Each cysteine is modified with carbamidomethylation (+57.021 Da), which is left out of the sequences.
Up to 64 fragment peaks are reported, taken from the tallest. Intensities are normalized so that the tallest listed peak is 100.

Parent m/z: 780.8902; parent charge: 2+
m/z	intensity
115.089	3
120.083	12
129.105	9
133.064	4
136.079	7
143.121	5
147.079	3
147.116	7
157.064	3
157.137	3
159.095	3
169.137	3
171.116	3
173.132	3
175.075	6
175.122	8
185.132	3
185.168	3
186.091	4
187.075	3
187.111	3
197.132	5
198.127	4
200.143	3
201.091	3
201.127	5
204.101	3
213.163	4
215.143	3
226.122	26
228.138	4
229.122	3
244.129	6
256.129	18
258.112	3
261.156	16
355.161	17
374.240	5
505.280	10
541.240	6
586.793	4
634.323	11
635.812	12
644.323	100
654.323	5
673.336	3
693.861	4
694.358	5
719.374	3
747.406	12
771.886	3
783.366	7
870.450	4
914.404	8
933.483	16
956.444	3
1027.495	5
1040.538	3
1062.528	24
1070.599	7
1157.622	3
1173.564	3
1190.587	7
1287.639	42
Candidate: SSVPQEWLEMINK
Chance of being right: 0.99
Formula: C69H109N17O22S; Monoisotopic mass: 1559.7654 Da; Mass error: +0.3 ppm; Backbone bonds with an ion: 10 of 12; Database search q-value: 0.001; Measured neutral mass: 1559.766 Da; Termini: one end was not made by the enzyme
Peak labels:
115.089	3	unassigned
120.083	12	unassigned
129.105	9	unassigned
133.064	4	unassigned
136.079	7	unassigned
143.121	5	unassigned
147.079	3	unassigned
147.116	7	unassigned
157.064	3	unassigned
157.137	3	unassigned
159.095	3	unassigned
169.137	3	unassigned
171.116	3	unassigned
173.132	3	unassigned
175.075	6	unassigned
175.122	8	unassigned
185.132	3	unassigned
185.168	3	unassigned
186.091	4	unassigned
187.075	3	unassigned
187.111	3	unassigned
197.132	5	unassigned
198.127	4	unassigned
200.143	3	unassigned
201.091	3	unassigned
201.127	5	unassigned
204.101	3	unassigned
213.163	4	unassigned
215.143	3	unassigned
226.122	26	unassigned
228.138	4	unassigned
229.122	3	unassigned
244.129	6	y2-NH3
256.129	18	b3-H2O
258.112	3	unassigned
261.156	16	y2
355.161	17	int. PQE
374.240	5	y3
505.280	10	y4
541.240	6	int. PQEW
586.793	4	y9-H2O²⁺
634.323	11	y5
635.812	12	y10-NH3²⁺
644.323	100	y10²⁺
654.323	5	int. PQEWL
673.336	3	unassigned
693.861	4	y11²⁺
694.358	5	y11²⁺ isotope
719.374	3	unassigned
747.406	12	y6
771.886	3	precursor-H2O²⁺
783.366	7	int. PQEWLE
870.450	4	unassigned
914.404	8	unassigned
933.483	16	y7
956.444	3	unassigned
1027.495	5	unassigned
1040.538	3	unassigned
1062.528	24	y8
1070.599	7	unassigned
1157.622	3	unassigned
1173.564	3	y9-NH3
1190.587	7	y9
1287.639	42	y10

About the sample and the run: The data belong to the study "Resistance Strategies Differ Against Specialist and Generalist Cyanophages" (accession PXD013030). Sample conditions: organism: Synechococcus; treatment: cyanophage infection. The proteins were cleaved with trypsin. Peptides were fragmented with HCD and the spectra were recorded on Q Exactive.